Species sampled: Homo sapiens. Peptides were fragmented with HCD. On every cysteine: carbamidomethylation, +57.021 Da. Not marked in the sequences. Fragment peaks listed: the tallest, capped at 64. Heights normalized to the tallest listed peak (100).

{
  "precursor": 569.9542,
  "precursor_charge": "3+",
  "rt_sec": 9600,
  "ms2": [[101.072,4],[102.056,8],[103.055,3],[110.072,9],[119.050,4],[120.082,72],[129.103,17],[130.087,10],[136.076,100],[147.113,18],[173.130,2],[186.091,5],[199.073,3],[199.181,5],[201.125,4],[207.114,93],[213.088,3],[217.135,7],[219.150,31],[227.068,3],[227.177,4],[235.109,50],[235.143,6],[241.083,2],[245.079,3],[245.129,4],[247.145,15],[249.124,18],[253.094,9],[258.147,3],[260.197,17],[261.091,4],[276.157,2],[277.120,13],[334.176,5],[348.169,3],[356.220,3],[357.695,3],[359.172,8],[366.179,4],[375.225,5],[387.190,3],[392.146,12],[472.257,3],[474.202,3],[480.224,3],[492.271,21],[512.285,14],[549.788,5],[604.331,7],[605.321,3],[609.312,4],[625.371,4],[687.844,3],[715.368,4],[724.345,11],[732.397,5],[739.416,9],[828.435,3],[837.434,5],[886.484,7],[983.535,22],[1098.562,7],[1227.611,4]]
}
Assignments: 147.113 y(1), 260.197 y(2), 375.225 y(3), 512.285 y(4), 625.371 y(5), 739.416 y(6), 886.484 y(7), 983.535 y(8), 492.271 y(8) 2+, 1098.562 y(9), 549.788 y(9) 2+, 1227.611 y(10), 687.844 y(11) 2+, 235.109 b(2), 334.176 b(3), 129.103 y(1)-H2O, 130.087 y(1)-NH3, 207.114 a(2), 213.088 internal DP, 217.135 internal PF-CO, 219.150 internal VF-CO, 227.068 internal ED-H2O, 245.079 internal ED, 245.129 internal PF, 247.145 internal VF, 249.124 internal FE-CO, 253.094 internal HD, 277.120 internal FE, 359.172 internal PFN, 366.179 internal IHD, 392.146 internal FED, 472.257 internal PFNI, 474.202 internal DPFN, 480.224 internal NIHD, 724.345 internal PFNIHD, 102.056 Imm-E, 110.072 Imm-H, 120.082 Imm-F, 136.076 Imm-Y
Suggested sequence: AYVFEDPFNIHDLK - 99%
Precursor mass error: +6.1 ppm
Matched intensity: 87%
Protein: ATP-dependent 6-phosphofructokinase, liver type (PFKL, P17858)
Residues the ladder does not order: A1-Y2